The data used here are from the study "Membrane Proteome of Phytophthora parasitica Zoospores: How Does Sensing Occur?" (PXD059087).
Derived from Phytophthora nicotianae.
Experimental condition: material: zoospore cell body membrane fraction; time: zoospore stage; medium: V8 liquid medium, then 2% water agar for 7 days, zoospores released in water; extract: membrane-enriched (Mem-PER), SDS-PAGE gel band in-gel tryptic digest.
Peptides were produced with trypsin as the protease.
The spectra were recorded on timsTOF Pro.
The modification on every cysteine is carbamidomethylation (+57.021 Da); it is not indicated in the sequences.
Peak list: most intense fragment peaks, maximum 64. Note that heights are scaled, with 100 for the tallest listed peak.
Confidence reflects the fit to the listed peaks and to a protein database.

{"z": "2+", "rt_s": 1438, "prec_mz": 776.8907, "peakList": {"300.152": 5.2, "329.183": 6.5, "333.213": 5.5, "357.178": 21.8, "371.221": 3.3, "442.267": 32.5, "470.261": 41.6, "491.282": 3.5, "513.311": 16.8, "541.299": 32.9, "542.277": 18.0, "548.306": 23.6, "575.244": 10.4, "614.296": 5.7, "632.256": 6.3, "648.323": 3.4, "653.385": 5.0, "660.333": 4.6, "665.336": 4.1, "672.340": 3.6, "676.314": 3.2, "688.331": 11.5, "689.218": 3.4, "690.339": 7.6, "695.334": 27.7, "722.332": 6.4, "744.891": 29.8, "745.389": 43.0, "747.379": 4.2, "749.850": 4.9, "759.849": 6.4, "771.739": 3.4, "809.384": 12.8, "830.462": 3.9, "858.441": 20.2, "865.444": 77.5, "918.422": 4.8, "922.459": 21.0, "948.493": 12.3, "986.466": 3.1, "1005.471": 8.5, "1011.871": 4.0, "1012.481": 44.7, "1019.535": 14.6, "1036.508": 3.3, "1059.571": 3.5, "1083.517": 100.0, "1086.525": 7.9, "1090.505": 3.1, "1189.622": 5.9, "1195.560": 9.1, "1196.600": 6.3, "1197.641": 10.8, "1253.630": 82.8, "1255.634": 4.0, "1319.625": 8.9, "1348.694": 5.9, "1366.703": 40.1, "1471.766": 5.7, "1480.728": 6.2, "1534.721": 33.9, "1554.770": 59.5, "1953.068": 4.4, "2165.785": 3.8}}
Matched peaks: y3 +VSK (333.213) | y5 +SA (491.282) | y6 +G (548.306) | y7 +M(+15.99) (695.334) | y9 +GI (865.444) | y10 +M(+15.99) (1012.481) | y11 +A (1083.517) | y12 +I (1196.600) | y13 +G (1253.630) | y14 +I (1366.703) | b3 +ADI (300.152) | b4 +G (357.178) | b5 +I (470.261) | b6 +A (541.299) | b7 +M(+15.99) (688.331) | b9 +GI (858.441) | b10 +M(+15.99) (1005.471) | b14 (1319.625) | y13-64 (1189.622) | y14-18 (1348.694) | b14-64 (1255.634) | a4 (329.183) | a5 (442.267) | p-64^2+ (744.891) | p-64^2+ 13C (745.389)
Putative IDs: {"ADIGIAM(+15.99)GIM(+15.99)GSAVSK": 0.99}
PTMs: oxidation on M7 and oxidation on M10
Chemical formula: C64H113N17O23S2
Calculated mass: 1551.7637 Da
Explained intensity: 66%
Order not shown by the fragments: A1-D2, G8-I9, S12-A13, S15-K16